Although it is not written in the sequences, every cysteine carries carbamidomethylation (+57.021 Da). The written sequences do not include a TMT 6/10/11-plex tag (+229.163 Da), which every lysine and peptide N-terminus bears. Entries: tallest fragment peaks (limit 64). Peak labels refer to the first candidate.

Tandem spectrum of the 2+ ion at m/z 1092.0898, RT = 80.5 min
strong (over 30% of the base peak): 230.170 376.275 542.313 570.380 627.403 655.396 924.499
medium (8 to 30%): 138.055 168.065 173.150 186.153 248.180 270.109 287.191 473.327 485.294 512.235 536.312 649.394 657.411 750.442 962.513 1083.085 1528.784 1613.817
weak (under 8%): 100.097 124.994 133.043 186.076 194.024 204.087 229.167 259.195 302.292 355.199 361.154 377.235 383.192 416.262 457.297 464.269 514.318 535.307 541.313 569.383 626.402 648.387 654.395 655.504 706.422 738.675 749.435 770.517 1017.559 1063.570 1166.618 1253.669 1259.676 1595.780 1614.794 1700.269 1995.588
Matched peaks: immonium C(cam) = 133.04 | cleaved tag = 230.17 | a1 = 259.20 | PGD internal = 270.11 | b1 = 287.19 | SCL internal = 361.15 | y1 = 376.28 | IPGD internal = 383.19 | a3 = 457.30 | y2 = 473.33 | b3 = 485.29 | PGDIE internal = 512.24 | a4 = 514.32 | b4 = 542.31 | y3 = 570.38 | a5 = 627.40 | b5 = 655.40 | y4 = 657.41 | b8 = 924.50 | y7 = 1017.56 | precursor-H2O++ = 1083.09 | b10 = 1166.62 | y9 = 1259.68 | y12 = 1528.78 | b14-H2O = 1595.78
Likeliest peptide: GPTGIPGDIESCLSPPK
Assignment confidence: 99%
Also possible: -
Elemental formula: C90[13C]8H161N21[15N]2O30S
Theoretical neutral mass: 2182.1710 Da
Mass error: -2.7 ppm
Intensity explained: 71%
Bond coverage: 10 of 16
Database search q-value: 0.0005

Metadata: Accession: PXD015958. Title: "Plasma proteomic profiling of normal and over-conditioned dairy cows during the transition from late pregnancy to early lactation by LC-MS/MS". Sampled organism(s): Bos taurus. The sample: strain: Holstein; material: blood plasma. For digestion, trypsin was used. The instrument was Q Exactive Plus.